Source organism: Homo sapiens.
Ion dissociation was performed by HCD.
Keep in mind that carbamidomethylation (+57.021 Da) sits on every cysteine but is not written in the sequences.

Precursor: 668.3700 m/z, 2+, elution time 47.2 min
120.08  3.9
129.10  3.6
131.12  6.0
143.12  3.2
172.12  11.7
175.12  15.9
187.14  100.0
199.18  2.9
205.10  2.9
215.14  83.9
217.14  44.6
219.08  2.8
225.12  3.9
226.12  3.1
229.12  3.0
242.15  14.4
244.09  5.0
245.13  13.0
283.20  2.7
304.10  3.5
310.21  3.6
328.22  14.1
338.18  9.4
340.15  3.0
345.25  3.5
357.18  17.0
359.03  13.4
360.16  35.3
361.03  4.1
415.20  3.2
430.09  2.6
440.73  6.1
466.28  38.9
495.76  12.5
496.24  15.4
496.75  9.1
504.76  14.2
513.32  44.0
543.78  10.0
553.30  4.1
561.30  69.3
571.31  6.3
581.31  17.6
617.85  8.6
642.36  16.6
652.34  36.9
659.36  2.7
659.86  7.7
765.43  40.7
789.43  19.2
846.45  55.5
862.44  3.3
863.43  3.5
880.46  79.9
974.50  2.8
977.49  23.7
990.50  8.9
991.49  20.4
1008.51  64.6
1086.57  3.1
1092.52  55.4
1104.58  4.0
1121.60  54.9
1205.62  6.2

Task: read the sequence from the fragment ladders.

The 2+ precursor at m/z 668.3700 corresponds to a neutral mass of 1334.725 Da.

Starting from water plus a proton (19.018), the y series reads from the C-terminus:
y1 175.12: +156.10 = R
y2 338.18: +163.06 = Y
y3 466.28: +128.10 = K
y4 581.31: +115.03 = D
y5 652.34: +71.03 = A
y6 765.43: +113.09 = L/I
y7 880.46: +115.03 = D
y8 1008.51: +128.05 = Q
y9 1121.60: +113.09 = L/I
Gap between the last y ion and the whole peptide (MH+): 214.13 = a gap that may be L/I + T (this step gives no order)

b ions, from the N-terminus, starting at a proton (1.007):
b2 215.14: +214.13 = a gap that may be L/I + T (this step gives no order)
b3 328.22: +113.08 = L/I
b5 571.31: +243.09 = a gap that may be D + Q, or E + N, or G + W (this step gives no order)

Putting the steps together: (214.13 Da)LQDLADKYR. This is not a full sequence. Mass does not tell L from I, so L stands for either.

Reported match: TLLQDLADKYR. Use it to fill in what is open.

- TL: calculated 214.132, observed 214.13
The peptide's calculated mass is 1334.719 Da.

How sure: very strong, 99%
Peaks accounted for: 187.14: a2; 215.14: b2; 880.46: y7; 561.30: y9++; 1008.51: y8; 1121.60: y9; 765.43: y6; 466.28: y3; 652.34: y5; 991.49: y8-NH3; 581.31: y4; 357.18: internal-LQD; 175.12: y1; 242.15: internal-LQ; 504.76: y8++; 328.22: b3; 495.76: y8-H2O++; 338.18: y2; 990.50: y8-H2O; 617.85: y10++; 659.86: precursor-NH3++; 571.31: b5; 440.73: y7++; 244.09: internal-QD; 553.30: b5-H2O; 1104.58: y9-NH3; 310.21: b3-H2O; 863.43: y7-NH3; 862.44: y7-H2O; 229.12: internal-DL; 659.36: precursor-H2O++